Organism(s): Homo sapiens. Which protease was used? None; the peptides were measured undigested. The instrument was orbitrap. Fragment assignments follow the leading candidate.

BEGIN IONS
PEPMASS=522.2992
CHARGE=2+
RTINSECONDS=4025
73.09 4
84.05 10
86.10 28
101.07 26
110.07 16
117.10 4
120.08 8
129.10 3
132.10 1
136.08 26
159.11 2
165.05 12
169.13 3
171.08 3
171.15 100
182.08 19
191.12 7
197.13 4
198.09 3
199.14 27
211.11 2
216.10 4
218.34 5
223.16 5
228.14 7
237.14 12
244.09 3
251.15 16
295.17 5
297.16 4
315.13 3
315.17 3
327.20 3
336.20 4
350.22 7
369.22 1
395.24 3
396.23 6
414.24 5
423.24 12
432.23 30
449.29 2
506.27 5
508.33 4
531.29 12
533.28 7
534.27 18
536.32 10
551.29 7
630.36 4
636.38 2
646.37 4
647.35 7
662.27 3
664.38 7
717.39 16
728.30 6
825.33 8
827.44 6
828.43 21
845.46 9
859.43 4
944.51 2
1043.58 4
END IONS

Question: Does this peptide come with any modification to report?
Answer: Modifications to report: none.

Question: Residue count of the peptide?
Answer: The peptide has 9 residues.

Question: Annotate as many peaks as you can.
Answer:
* 171.15 = a2
* 432.23 = y3
* 86.10 = L/I immonium
* 199.14 = b2
* 136.08 = Y immonium
* 101.07 = Q immonium
* 828.43 = y7-17
* 182.08 = y1
* 251.15 = int. HL
* 110.07 = H immonium
* 717.39 = y6
* 531.29 = y4
* 423.24 = int. SVVH
* 237.14 = int. VH
* 84.05 = Q-17 immonium
* 845.46 = y7
* 228.14 = int. VQ
* 350.22 = int. VHL
* 396.23 = b4-18
* 827.44 = y7-18
* 414.24 = b4
* 295.17 = y2
* 223.16 = int. HL-28
* 216.10 = int. QS
* 336.20 = int. VVH
* 630.36 = y5
* 297.16 = int. VQS-18
* 315.17 = int. VQS
* 198.09 = int. QS-18
* 327.20 = b3
* 449.29 = int. VVHL
* 944.51 = y8

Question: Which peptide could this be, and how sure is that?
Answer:
1. VVQSVVHLY (99%)

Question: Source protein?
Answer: A-kinase anchor protein 13 (AKAP13, Q12802), residues 2521 to 2529.

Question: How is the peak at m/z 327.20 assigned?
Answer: You are looking at b3 at m/z 327.20, which corresponds to the first 3 residues (VVQ), charge 1+.